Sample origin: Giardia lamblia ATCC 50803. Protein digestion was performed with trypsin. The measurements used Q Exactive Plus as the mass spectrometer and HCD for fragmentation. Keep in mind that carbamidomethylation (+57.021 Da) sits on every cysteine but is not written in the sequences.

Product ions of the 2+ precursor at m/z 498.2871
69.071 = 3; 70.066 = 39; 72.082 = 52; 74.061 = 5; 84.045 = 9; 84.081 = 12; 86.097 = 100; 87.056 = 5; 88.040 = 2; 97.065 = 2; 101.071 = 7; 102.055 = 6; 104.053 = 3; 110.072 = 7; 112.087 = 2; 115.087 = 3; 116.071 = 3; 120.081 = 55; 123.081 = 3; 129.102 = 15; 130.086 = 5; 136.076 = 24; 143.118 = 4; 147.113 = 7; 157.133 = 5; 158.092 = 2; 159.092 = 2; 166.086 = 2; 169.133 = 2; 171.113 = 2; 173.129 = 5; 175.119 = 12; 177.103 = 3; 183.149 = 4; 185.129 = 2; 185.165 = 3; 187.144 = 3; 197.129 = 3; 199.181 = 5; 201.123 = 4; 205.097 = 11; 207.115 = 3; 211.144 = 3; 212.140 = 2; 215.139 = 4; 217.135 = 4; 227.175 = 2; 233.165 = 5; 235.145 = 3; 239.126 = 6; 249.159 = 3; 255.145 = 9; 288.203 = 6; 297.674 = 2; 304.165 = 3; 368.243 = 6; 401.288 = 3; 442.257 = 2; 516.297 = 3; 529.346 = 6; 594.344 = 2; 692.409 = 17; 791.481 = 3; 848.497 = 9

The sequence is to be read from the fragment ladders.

Since the precursor at m/z 498.2871 has charge 2+, its neutral mass is 994.560 Da.

The y ladder begins at 19.018 (water plus a proton) and is read from the C-terminus:
y1 175.119: +156.101 = R
y2 288.203: +113.084 = L/I
y3 401.288: +113.085 = L/I
y4 529.346: +128.058 = Q
y5 692.409: +163.063 = Y
y6 791.481: +99.072 = V
y7 848.497: +57.016 = G
From the end of the y ladder to the whole peptide (MH+): 147.07 = F

b series, read from the N-terminus, beginning at a proton (1.007):
b2 205.097: +204.090 = a gap consistent with F + G
b3 304.165: +99.068 = V

Answer: the peptide is FGVYQILR, with calculated mass 994.560 Da. Note that the steps do not separate L from I.

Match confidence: confident
Marked peaks: 72.082 (immonium V); 84.045 (immonium Q-NH3); 86.097 (immonium L/I); 101.071 (immonium Q); 112.087 (immonium R-NH3); 120.081 (immonium F); 136.076 (immonium Y); 158.092 (y1-NH3); 175.119 (y1); 177.103 (a2); 199.181 (IL-CO internal); 205.097 (b2); 227.175 (IL internal); 288.203 (y2); 304.165 (b3); 401.288 (y3); 529.346 (y4); 692.409 (y5); 791.481 (y6); 848.497 (y7)